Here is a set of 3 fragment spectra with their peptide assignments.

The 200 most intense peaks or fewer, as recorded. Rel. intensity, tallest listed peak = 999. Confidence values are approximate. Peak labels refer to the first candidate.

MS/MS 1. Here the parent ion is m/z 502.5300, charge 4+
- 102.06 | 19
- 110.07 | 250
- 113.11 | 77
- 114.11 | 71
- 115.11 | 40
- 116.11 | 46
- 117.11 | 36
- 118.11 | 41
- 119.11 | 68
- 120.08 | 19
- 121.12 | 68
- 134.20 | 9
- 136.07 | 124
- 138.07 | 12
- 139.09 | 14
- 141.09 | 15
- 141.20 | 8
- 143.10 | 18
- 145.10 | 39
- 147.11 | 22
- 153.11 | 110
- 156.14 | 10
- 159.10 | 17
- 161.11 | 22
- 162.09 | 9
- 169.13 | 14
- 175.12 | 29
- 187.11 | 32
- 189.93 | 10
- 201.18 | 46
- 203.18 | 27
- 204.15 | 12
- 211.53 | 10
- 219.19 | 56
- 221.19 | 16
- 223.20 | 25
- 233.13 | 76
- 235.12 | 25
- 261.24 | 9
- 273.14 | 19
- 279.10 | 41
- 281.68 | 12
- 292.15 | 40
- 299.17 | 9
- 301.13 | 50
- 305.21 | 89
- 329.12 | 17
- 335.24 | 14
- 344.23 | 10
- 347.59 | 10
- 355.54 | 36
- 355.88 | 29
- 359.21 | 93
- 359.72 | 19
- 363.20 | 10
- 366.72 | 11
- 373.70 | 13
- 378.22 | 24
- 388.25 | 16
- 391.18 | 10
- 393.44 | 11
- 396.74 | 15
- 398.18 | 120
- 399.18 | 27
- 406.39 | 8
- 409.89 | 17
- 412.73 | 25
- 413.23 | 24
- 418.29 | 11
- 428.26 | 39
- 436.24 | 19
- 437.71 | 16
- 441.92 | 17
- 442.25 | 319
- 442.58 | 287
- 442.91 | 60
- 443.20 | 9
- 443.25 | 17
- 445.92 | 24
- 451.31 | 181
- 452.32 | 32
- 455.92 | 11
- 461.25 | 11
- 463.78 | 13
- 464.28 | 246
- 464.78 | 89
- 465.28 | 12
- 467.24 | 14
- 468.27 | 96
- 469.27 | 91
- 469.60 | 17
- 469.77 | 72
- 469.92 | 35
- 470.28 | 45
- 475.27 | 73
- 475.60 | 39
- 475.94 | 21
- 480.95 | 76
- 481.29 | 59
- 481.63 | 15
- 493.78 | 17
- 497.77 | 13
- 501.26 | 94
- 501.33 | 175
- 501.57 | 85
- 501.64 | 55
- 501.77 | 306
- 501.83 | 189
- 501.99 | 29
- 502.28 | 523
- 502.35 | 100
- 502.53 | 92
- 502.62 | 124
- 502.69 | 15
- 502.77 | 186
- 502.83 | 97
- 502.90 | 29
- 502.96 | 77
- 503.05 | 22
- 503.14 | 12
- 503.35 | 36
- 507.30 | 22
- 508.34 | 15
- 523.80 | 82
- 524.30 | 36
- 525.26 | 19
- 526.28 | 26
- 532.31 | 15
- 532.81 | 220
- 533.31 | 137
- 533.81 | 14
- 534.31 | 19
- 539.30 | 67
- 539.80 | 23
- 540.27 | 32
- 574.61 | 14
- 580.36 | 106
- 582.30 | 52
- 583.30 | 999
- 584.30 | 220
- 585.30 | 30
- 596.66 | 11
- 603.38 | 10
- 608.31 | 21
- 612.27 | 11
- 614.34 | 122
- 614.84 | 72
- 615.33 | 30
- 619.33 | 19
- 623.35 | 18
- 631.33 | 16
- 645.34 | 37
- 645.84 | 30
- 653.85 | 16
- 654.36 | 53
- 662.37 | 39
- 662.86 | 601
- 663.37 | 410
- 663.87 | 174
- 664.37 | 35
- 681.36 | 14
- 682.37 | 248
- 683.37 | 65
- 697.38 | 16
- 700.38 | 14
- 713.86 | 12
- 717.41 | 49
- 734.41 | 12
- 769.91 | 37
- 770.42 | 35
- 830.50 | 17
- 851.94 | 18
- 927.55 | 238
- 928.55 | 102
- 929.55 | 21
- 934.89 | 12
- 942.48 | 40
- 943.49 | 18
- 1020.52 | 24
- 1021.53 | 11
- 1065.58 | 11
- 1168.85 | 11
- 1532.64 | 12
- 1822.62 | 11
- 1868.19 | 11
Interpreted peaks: y1 = 451.31, y2 = 580.36, y3 = 717.41, y3^2 = 359.21, y4 = 830.50, y5 = 927.55, y5^2 = 464.28, y6^2 = 532.81, y6^3 = 355.54, y7^2 = 614.34, y7^3 = 409.89, y8^2 = 662.86, y8^3 = 442.25, y9^3 = 475.27, y10^2 = 769.91, b1 = 468.27, b2 = 583.30, b3 = 682.37, b5 = 942.48, b6^2 = 540.27, b8^2 = 645.34, b9^2 = 713.86, y2-H2O^2 = 281.68, y6-H2O^2 = 523.80, precursor-H2O^4 = 497.77, internal HP = 235.12, internal YH-CO = 273.14, internal YH = 301.13, internal PYH = 398.18, internal PYHPL = 608.31, immonium E = 102.06, immonium H = 110.07, immonium Y = 136.07, intact tag = 305.21, reporter ion = 113.11, reporter ion = 114.11, reporter ion = 115.11, reporter ion = 116.11, reporter ion = 117.11, reporter ion = 118.11, reporter ion = 119.11, reporter ion = 121.12, y6^3 iso1 = 355.88, y3^2 iso1 = 359.72, internal PYH iso1 = 399.18, y8^3 iso1 = 442.58, y8^3 iso2 = 442.91, y8^3 iso3 = 443.25, y1 iso1 = 452.32, y5^2 iso1 = 464.78, y5^2 iso2 = 465.28, y9^3 iso1 = 475.60, y6-H2O^2 iso1 = 524.30, y6^2 iso1 = 533.31, y6^2 iso2 = 533.81, b2 iso1 = 584.30, b2 iso2 = 585.30, y7^2 iso1 = 614.84, b8^2 iso1 = 645.84, y8^2 iso1 = 663.37, y8^2 iso2 = 663.87, y8^2 iso3 = 664.37, b3 iso1 = 683.37, y10^2 iso1 = 770.42, y5 iso1 = 928.55, y5 iso2 = 929.55, b5 iso1 = 943.49
Candidates:
* (itraq8)-YDVPYHPLHEK(itraq8) isolated at M+1: confident
Modifications: an iTRAQ 8-plex tag on the N-terminus and an iTRAQ 8-plex tag on K11 | Cleavages seen: 10 of 10 | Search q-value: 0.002

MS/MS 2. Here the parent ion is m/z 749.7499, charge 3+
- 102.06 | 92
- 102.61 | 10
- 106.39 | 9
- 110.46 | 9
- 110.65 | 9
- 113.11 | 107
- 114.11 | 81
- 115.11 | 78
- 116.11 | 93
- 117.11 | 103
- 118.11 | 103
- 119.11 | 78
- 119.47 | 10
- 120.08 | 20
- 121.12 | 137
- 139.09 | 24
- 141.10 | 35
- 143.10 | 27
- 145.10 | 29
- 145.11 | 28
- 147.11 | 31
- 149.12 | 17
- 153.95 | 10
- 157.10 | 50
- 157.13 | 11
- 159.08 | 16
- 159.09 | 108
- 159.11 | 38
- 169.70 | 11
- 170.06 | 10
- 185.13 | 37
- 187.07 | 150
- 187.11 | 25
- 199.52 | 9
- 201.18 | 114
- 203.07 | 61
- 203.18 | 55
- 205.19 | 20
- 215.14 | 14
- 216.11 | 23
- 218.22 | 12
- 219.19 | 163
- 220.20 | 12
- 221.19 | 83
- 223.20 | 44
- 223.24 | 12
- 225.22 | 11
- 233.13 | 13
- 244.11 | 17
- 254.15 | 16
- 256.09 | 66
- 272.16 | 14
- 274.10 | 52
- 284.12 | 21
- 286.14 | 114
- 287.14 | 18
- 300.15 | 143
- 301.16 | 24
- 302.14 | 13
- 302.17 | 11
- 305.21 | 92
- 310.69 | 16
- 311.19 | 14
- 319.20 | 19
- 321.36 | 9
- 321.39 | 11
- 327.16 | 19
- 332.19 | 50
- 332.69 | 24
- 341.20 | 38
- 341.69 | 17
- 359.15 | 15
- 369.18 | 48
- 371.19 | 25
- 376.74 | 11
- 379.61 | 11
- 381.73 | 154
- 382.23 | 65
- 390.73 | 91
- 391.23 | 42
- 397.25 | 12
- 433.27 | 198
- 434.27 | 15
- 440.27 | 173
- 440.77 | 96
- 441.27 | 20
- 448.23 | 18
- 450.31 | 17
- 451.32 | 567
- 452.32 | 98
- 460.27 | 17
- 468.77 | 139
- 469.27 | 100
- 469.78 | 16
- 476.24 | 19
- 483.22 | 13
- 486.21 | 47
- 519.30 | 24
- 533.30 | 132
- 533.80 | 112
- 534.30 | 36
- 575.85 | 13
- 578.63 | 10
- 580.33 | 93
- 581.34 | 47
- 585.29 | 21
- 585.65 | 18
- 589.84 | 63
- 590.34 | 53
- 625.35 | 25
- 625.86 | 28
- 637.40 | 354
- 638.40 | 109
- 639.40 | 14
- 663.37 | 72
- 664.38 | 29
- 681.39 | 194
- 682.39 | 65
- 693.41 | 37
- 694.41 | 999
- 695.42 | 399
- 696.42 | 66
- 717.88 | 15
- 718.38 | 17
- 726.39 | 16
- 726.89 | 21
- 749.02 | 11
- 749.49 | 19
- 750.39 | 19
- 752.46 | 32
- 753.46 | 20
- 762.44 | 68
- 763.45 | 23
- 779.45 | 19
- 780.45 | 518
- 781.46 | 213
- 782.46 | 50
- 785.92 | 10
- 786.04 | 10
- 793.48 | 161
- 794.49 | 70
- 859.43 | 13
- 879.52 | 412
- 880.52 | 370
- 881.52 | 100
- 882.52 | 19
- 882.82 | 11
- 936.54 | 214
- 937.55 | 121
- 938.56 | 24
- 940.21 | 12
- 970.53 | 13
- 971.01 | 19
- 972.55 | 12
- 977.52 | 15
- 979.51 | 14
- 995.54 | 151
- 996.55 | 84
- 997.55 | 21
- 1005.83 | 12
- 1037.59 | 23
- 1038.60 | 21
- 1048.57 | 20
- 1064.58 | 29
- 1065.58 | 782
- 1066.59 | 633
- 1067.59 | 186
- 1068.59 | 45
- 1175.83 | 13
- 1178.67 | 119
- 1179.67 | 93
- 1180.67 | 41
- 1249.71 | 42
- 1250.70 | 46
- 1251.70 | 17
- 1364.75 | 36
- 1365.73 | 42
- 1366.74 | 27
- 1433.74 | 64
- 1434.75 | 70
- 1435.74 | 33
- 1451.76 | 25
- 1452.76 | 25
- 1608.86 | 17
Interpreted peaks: y1 = 451.32, y2 = 637.40, y2^2 = 319.20, y3 = 694.41, y4 = 793.48, y4^2 = 397.25, y6 = 995.54, y10 = 1365.73, b1 = 433.27, b2 = 580.33, b3 = 681.39, b4 = 780.45, b5 = 879.52, b6 = 936.54, b7 = 1065.58, b8 = 1178.67, b9 = 1249.71, b11 = 1451.76, y2-NH3^2 = 310.69, b3-H2O = 663.37, b4-H2O = 762.44, b11-H2O = 1433.74, a4 = 752.46, a7 = 1037.59, internal VG = 157.10, internal LA-CO = 157.13, internal GE-CO = 159.08, internal SV-CO = 159.11, internal LA = 185.13, internal GE = 187.07, internal SV = 187.11, internal DS = 203.07, internal ADS-H2O = 256.09, internal ADS = 274.10, internal VGE = 286.14, internal GEL = 300.15, internal GELA = 371.19, immonium E = 102.06, immonium W = 159.09, intact tag = 305.21, reporter ion = 113.11, reporter ion = 114.11, reporter ion = 115.11, reporter ion = 116.11, reporter ion = 117.11, reporter ion = 118.11, reporter ion = 119.11, reporter ion = 121.12, internal VGE iso1 = 287.14, internal GEL iso1 = 301.16, y2-NH3^2 iso1 = 311.19, b1 iso1 = 434.27, y1 iso1 = 452.32, b2 iso1 = 581.34, y2 iso1 = 638.40, y2 iso2 = 639.40, b3-H2O iso1 = 664.38, b3 iso1 = 682.39, y3 iso1 = 695.42, y3 iso2 = 696.42, a4 iso1 = 753.46, b4-H2O iso1 = 763.45, b4 iso1 = 781.46, b4 iso2 = 782.46, y4 iso1 = 794.49, b5 iso1 = 880.52, b5 iso2 = 881.52, b5 iso3 = 882.52, b6 iso1 = 937.55, y6 iso1 = 996.55, y6 iso2 = 997.55, b7 iso1 = 1066.59, b7 iso2 = 1067.59, b7 iso3 = 1068.59, b8 iso1 = 1179.67, b8 iso2 = 1180.67, b9 iso1 = 1250.70, b9 iso2 = 1251.70, y10 iso1 = 1366.74, b11-H2O iso1 = 1434.75, b11 iso1 = 1452.76
Candidates:
* (itraq8)-QFTVVGELADSVGWK(itraq8) isolated at M+3: confident
Modifications: an iTRAQ 8-plex tag on the N-terminus and an iTRAQ 8-plex tag on K15 | Cleavages seen: 13 of 14

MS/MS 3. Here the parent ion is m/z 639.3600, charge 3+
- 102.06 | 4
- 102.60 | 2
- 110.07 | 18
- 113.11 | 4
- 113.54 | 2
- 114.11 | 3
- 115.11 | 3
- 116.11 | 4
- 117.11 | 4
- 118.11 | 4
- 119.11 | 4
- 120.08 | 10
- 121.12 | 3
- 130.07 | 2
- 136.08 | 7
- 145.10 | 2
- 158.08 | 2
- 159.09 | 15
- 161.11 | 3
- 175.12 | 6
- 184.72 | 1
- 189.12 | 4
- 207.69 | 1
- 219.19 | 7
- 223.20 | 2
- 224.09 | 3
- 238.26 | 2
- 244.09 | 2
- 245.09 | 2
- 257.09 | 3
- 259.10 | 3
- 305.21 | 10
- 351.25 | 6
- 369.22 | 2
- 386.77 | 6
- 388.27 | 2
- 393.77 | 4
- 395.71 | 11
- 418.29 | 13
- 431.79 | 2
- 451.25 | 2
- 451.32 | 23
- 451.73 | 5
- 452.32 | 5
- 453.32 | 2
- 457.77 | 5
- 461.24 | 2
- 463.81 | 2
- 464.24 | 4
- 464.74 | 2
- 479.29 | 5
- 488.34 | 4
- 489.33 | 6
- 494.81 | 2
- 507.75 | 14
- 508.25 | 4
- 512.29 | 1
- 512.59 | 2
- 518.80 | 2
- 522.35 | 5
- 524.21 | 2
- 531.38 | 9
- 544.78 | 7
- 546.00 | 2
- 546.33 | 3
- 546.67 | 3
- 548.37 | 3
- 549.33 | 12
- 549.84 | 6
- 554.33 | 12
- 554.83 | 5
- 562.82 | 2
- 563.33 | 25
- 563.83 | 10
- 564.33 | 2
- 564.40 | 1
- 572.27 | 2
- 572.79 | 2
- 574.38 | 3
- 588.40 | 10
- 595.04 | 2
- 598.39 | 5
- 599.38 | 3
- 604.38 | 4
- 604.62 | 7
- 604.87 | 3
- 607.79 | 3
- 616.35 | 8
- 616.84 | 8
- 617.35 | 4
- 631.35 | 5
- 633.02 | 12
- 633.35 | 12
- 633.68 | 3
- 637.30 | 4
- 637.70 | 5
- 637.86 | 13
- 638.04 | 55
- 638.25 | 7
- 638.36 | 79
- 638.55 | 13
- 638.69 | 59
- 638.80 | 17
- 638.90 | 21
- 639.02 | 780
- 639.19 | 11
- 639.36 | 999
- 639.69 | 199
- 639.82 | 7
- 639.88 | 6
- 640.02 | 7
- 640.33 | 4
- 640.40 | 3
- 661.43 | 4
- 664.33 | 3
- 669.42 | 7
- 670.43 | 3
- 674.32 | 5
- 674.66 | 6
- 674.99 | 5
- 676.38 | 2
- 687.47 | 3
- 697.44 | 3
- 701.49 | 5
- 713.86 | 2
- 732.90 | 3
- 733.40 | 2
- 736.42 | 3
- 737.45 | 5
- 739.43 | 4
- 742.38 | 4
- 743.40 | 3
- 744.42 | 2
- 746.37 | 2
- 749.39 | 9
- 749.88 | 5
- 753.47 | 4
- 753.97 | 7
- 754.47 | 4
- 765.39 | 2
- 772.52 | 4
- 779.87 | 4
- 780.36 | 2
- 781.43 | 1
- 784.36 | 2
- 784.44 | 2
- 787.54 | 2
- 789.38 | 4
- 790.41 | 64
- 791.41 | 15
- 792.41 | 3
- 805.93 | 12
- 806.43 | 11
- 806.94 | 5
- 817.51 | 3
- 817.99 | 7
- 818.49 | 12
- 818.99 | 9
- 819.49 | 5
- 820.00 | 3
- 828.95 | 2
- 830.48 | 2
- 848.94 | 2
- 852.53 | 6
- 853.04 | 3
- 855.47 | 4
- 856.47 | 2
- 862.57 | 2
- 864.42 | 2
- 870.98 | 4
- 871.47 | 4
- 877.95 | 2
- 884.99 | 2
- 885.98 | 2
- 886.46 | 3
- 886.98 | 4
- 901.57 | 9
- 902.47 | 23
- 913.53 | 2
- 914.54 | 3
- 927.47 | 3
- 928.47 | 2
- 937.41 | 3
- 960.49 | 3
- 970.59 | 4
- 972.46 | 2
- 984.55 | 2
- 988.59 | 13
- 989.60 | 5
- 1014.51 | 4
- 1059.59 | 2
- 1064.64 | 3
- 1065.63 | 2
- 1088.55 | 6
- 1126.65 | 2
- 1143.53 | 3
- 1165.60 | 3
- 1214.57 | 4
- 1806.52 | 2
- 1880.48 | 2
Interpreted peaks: y1 = 175.12, y6 = 790.41, y6^2 = 395.71, y7 = 927.47, y7^2 = 464.24, y8 = 1014.51, y8^2 = 507.75, y9 = 1143.53, y9^2 = 572.27, y10 = 1214.57, y10^2 = 607.79, y11^2 = 664.33, y12^2 = 713.86, y13^2 = 749.39, b1 = 418.29, b2 = 489.33, b3 = 588.40, b4 = 701.49, b5 = 772.52, b6 = 901.57, b7 = 988.59, b8^2 = 563.33, b10^2 = 676.38, b13^2 = 870.98, b7-H2O = 970.59, b8-H2O^2 = 554.33, precursor-H2O^3 = 633.02, precursor^3 = 639.02, immonium E = 102.06, immonium H = 110.07, intact tag = 305.21, reporter ion = 113.11, reporter ion = 114.11, reporter ion = 115.11, reporter ion = 116.11, reporter ion = 117.11, reporter ion = 118.11, reporter ion = 119.11, reporter ion = 121.12, y7^2 iso1 = 464.74, y8^2 iso1 = 508.25, b8-H2O^2 iso1 = 554.83, b8^2 iso1 = 563.83, precursor-H2O^3 iso1 = 633.35, precursor^3 iso1 = 639.36, precursor^3 iso2 = 639.69, y13^2 iso1 = 749.88, y6 iso1 = 791.41, y6 iso2 = 792.41, b13^2 iso1 = 871.47, y7 iso1 = 928.47, b7 iso1 = 989.60
Candidates:
* (itraq8)-LAVLAESHPELFER isolated at M+1: confident
Modifications: an iTRAQ 8-plex tag on the N-terminus | Cleavages seen: 10 of 13 | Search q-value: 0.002

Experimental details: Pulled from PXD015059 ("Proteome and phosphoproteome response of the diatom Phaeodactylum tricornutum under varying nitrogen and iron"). Species: Phaeodactylum tricornutum. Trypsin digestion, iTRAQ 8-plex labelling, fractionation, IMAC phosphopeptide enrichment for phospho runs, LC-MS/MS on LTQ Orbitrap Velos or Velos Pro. Proteins were digested with trypsin. For these measurements the instrument was LTQ Orbitrap Velos.